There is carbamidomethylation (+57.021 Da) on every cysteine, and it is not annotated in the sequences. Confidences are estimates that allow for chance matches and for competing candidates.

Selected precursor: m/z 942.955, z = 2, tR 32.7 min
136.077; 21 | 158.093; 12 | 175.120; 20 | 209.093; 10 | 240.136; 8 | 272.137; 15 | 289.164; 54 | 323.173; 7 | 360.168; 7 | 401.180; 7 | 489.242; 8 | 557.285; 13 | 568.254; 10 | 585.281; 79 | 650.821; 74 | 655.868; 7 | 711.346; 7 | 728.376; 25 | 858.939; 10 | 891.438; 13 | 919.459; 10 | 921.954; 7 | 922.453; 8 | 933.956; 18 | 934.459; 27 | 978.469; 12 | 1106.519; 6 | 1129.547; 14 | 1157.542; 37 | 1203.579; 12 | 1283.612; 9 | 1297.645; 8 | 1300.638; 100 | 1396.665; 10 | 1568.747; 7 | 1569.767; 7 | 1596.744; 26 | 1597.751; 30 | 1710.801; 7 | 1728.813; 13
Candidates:
1. [Gln->pyro-Glu]-QPYGRPPQSYPAAAEGGR: 99%
Explained intensity: 89%; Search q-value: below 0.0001; Protein: Cleavage and polyadenylation specificity factor subunit 6 (LOC113500207, A0A7E5W943); Neutral mass: 1883.895 Da; Residues whose order the peaks leave open: Q1-P2, Y3-R5, P11-A13, A14-E15
Peaks accounted for:
175.120: y1
289.164: y3
489.242: y5
728.376: y8
891.438: y9
978.469: y10
1106.519: y11
1203.579: y12
1300.638: y13
650.821: y13++
209.093: b2
585.281: b5
1157.542: b10
1396.665: b13
1596.744: b15
1710.801: b17
158.093: y1-NH3
272.137: y3-NH3
401.180: y4-NH3
711.346: y8-NH3
1283.612: y13-NH3
568.254: b5-NH3
557.285: a5
1129.547: a10
933.956: prec-H2O++
240.136: int. PAA
323.173: int. PPQ
136.077: imm. Y
934.459: prec-H2O++ 13C
1597.751: b15 13C

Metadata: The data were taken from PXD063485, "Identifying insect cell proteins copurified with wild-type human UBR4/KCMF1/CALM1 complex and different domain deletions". The sample was prepared from Trichoplusia ni. Experimental condition: strain: High Five cells; material: purified recombinant human UBR4/KCMF1/CALM1 complex with copurified insect proteins; extract: HisTrap affinity and size-exclusion purification. The protease here was trypsin. Instrument used: Orbitrap Exploris 480. Fragmentation used: HCD.